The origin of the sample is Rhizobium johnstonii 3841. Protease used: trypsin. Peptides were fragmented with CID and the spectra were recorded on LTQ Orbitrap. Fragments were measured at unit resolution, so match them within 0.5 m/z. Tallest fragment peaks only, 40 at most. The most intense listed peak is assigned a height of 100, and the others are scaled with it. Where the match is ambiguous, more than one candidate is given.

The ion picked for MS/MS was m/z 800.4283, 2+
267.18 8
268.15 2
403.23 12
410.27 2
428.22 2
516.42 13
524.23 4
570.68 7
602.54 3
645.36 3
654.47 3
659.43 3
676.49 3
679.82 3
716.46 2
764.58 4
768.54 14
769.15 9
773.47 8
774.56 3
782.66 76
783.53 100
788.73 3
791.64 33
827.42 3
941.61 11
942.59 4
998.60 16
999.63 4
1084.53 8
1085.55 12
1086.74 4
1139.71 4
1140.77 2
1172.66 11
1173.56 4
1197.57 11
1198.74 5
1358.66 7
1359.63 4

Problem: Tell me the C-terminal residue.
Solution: Residue: arginine (R).

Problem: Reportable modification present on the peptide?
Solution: No.

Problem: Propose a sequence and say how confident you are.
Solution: KLWSSGPAGAEIPMR, 90%

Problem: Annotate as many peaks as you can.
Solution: 791.64 -> parent-H2O²⁺, 998.60 -> y10, 516.42 -> y4, 403.23 -> y3, 1085.55 -> y11, 941.61 -> y9, 1172.66 -> y12, 1197.57 -> b12, 1084.53 -> b11, 773.47 -> y7, 1358.66 -> y13, 1198.74 -> b12 isotope, 1173.56 -> y12 isotope, 942.59 -> y9 isotope, 1359.63 -> y13 isotope, 1086.74 -> y11 isotope, 999.63 -> y10 isotope, 645.36 -> y5, 659.43 -> b6, 679.82 -> y13²⁺, 774.56 -> y7 isotope, 602.54 -> b5, 428.22 -> b3, 716.46 -> y6, 410.27 -> b3-H2O